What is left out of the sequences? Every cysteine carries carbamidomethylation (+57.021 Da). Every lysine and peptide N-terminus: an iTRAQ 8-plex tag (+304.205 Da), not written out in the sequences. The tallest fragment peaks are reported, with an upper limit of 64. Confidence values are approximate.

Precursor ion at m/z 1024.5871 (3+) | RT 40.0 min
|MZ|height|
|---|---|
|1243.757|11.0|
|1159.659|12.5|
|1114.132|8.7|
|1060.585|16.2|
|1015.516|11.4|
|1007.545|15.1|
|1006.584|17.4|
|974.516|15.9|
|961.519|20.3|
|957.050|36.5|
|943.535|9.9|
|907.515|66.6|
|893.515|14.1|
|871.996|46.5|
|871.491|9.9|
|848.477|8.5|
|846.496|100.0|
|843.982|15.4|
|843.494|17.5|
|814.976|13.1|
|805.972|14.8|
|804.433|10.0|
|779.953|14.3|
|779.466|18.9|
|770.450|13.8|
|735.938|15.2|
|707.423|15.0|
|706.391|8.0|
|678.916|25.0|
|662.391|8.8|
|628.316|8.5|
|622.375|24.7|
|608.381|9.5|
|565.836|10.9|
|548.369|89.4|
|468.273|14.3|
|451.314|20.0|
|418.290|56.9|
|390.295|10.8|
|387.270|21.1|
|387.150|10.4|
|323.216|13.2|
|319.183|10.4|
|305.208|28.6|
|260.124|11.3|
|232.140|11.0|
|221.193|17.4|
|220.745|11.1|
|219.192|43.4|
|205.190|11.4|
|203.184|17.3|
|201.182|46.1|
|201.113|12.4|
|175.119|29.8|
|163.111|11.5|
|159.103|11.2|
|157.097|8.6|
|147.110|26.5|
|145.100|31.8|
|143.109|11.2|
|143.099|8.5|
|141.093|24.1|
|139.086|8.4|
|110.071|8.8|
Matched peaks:
m/z 846.496: y5
m/z 548.369: y2
m/z 907.515: b13 2+
m/z 871.996: b12 2+
m/z 957.050: b14 2+
m/z 678.916: b6 2+
m/z 622.375: b5 2+
m/z 961.519: y6
m/z 451.314: y1
m/z 779.466: b9 2+
m/z 843.494: b11 2+
m/z 1006.584: b15 2+
m/z 1060.585: y7
m/z 735.938: b8 2+
m/z 707.423: b7 2+
m/z 805.972: b10-H2O 2+
m/z 468.273: b1
m/z 770.450: b9-H2O 2+
m/z 814.976: b10 2+
m/z 1159.659: y8
m/z 1243.757: b5
m/z 565.836: b4 2+
Proposed peptides:
1) YKETLLGGSAGGAVVVDPSNPK, very high
Modifications: only the fixed ones
Calculated monoisotopic mass: 3070.7431 Da
Explained intensity: 48%
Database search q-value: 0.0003

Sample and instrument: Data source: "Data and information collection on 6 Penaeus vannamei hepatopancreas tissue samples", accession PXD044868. organism=Penaeus vannamei. Proteolysis: trypsin. Run on Q Exactive HF.